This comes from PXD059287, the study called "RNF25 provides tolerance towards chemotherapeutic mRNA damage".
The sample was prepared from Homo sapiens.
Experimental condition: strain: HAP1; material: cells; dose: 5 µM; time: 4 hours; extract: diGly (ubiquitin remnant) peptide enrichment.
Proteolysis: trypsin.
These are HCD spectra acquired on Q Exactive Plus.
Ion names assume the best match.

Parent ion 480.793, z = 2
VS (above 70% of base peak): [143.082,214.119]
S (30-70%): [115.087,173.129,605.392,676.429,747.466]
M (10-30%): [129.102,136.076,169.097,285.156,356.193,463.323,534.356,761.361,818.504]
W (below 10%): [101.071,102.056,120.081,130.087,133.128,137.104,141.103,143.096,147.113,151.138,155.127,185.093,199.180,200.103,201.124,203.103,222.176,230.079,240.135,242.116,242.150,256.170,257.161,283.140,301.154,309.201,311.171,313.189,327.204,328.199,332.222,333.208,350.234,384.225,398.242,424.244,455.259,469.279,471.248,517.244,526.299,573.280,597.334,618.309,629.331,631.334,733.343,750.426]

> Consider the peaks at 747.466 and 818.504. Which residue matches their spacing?
Observed difference: 71.038. Matching residue: alanine (A). Residue mass: 71.037.

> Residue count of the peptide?
Residues: 11.

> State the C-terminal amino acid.
Residue: lysine (K).

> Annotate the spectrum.
y1 +K(+4) at 151.138, y2 +A at 222.176, y3 +Q at 350.234, y4 +L at 463.323, y5 +A at 534.356, y6 +A at 605.392, y7 +A at 676.429, y8 +A at 747.466, y9 +A at 818.504, b2 +AA at 143.082, b3 +A at 214.119, b4 +A at 285.156, b5 +A at 356.193, y1-18 at 133.128, y3-18 at 332.222, y3-17 at 333.208, a2 at 115.087, a4 at 257.161, a5 at 328.199, internal QA at 200.103, internal LQ at 242.150, internal ALQ at 313.189, internal AAAL at 327.204, internal AALQ at 384.225, Imm-Q at 101.071

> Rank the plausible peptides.
AAAAAAALQAK(+4) - 0.99